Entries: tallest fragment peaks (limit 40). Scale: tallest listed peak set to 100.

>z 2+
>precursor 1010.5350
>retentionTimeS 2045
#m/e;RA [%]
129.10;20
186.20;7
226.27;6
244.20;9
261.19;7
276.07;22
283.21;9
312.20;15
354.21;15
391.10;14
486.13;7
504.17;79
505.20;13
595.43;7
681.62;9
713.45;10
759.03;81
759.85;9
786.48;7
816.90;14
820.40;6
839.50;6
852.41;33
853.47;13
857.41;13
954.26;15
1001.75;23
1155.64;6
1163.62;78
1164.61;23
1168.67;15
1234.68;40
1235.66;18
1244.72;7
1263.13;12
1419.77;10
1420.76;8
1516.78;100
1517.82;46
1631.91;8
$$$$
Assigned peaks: y2 (312.20), y5 (595.43), y7 (852.41), y10 (1163.62), y11 (1234.68), y13 (1419.77), y14 (1516.78), y14²⁺ (759.03), y15 (1631.91), y15²⁺ (816.90), y17²⁺ (954.26), b2 (261.19), b4 (504.17), b7 (786.48), b8 (857.41), b11 (1168.67), b13²⁺ (713.45), b4-H2O (486.13), b8-H2O (839.50), precursor-H2O²⁺ (1001.75), b4 13C (505.20), y7 13C (853.47), y10 13C (1164.61), y11 13C (1235.66), y13 13C (1420.76), y14 13C (1517.82)
Top hit: (ac)-AFKDPGKAPVDQEVAIHR (secure)
Molecular formula: C90H142N26O27; Precursor error: +0.8 ppm; Intensity explained: 82%; Cleavages seen: 10 of 17; Protein match: Small ribosomal subunit protein uS10 (rps20, P23403); Position in protein: 2-19; Precursor neutral mass: 2019.055 Da; Residues whose order the peaks leave open: G6-K7, P9-D11, Q12-E13, V14-I16, H17-R18

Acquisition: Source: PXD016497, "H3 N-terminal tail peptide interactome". organism=Xenopus laevis. Experimental condition: material: egg extract; extract: biotinylated H3.3 N-terminal tail peptide pull-down, streptavidin beads. enzyme=trypsin. Fragmentation: HCD; instrument: Orbitrap Fusion. Fragment m/z values are accurate only to about 0.5.